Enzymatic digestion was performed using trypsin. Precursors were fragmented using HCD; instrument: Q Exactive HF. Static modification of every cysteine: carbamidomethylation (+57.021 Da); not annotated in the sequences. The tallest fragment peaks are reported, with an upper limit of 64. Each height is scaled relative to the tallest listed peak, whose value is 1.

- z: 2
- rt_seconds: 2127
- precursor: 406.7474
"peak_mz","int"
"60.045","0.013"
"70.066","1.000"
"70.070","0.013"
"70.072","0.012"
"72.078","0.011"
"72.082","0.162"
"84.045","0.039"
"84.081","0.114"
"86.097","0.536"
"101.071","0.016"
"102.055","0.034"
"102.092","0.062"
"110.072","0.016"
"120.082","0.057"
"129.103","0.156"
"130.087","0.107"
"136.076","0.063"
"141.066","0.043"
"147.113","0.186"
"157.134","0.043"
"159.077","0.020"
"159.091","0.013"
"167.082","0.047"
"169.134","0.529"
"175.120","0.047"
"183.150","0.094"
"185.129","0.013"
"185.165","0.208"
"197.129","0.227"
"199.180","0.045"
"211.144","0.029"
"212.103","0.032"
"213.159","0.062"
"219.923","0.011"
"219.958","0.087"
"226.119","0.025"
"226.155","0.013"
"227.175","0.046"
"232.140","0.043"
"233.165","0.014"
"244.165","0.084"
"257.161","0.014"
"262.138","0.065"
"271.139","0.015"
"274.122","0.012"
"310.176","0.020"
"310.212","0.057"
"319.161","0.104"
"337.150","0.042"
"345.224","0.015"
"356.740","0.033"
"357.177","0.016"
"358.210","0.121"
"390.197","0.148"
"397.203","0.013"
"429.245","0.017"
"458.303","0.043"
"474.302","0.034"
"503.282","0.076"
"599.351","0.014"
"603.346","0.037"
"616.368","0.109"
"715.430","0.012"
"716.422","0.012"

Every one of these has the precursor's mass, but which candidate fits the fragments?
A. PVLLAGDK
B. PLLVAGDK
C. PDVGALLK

A - PVLLAGDK. Looking at matched b and y ions, we get 9 for A, 6 for B and 2 for C.

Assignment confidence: 99%
Ion assignments:
147.11	y1+
262.14	y2+
319.16	y3+
390.20	y4+
503.28	y5+
616.37	y6+
715.43	y7+
197.13	b2+
310.21	b3+
129.10	y1-H2O+
130.09	y1-NH3+
169.13	a2+
157.13	internal LA-CO
185.13	internal LA
185.17	internal VL-CO
199.18	internal LL-CO
213.16	internal VL
227.18	internal LL
357.18	internal LAGD
70.07	Imm-P
72.08	Imm-V
84.08	Imm-K-NH3
86.10	Imm-L/I